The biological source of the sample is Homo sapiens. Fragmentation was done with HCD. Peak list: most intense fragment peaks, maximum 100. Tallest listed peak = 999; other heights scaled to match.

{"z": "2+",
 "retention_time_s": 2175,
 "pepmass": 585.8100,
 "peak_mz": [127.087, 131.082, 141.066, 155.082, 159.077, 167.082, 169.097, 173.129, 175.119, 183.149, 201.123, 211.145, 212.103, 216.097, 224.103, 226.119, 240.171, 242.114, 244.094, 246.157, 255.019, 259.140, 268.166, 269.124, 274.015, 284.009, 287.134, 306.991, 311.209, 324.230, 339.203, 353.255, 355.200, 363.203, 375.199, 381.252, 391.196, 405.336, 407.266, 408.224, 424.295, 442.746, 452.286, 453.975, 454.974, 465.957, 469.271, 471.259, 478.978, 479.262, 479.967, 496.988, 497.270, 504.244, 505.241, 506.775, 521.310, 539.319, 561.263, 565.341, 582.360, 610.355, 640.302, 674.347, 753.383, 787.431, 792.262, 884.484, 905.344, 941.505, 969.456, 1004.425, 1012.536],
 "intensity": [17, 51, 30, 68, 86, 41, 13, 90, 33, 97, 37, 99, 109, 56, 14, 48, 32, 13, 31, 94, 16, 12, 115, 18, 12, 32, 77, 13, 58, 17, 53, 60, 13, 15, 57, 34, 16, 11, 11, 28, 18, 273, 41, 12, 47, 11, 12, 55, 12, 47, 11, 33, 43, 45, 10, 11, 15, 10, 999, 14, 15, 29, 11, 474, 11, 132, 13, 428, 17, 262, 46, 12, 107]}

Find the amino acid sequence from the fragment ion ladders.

Precursor: m/z 585.8100; charge: 2+; neutral mass: 1169.605 Da.

In the y series, reading runs from the C-terminus and begins at water plus a proton (19.018):
y1 175.119: +156.101 = R
y2 246.157: +71.038 = A
y3 375.199: +129.042 = E
y4 504.244: +129.045 = E
y5 561.263: +57.019 = G
y6 674.347: +113.084 = L/I
y7 787.431: +113.084 = L/I
y8 884.484: +97.053 = P
y9 941.505: +57.021 = G
y10 1012.536: +71.031 = A
From the last y ion to the whole peptide (MH+): 158.08 = a gap consistent with A + S, or G + T

Stepping through the b ions from the N-terminus, beginning from a proton (1.007):
b2 159.077: +158.070 = a gap consistent with A + S, or G + T
b? 287.134: +128.057 = a gap consistent with Q, or A + G
b? 497.270: +210.136 = a gap consistent with L/I + P
b? 610.355: +113.085 = L/I

Partial sequence: (158.070 Da)AGPLLGEEAR. Read L as L or I.

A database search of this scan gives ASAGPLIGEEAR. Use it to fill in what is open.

The gap of 158.070 is AS, calculated 158.069.
Whole peptide: calculated 1169.604 Da, measured 1169.605.

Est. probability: 99%
Interpreted peaks:
127.087 int(GP-CO)
131.082 a2+
141.066 b2-H2O+
155.082 int(GP)
159.077 b2+
175.119 y1+
183.149 int(PL-CO)
211.145 int(PL)
212.103 b3-H2O+
216.097 int(SAG)
226.119 int(AGP)
246.157 y2+
259.140 a4+
268.166 int(GPL)
269.124 b4-H2O+
287.134 b4+
324.230 int(PLI)
339.203 int(AGPL)
375.199 y3+
381.252 int(GPLI)
442.746 y8++
471.259 y9++
479.262 b6-H2O+
497.270 b6+
504.244 y4+
506.775 y10++
561.263 y5+
582.360 a7+
610.355 b7+
674.347 y6+
787.431 y7+
884.484 y8+
941.505 y9+
1012.536 y10+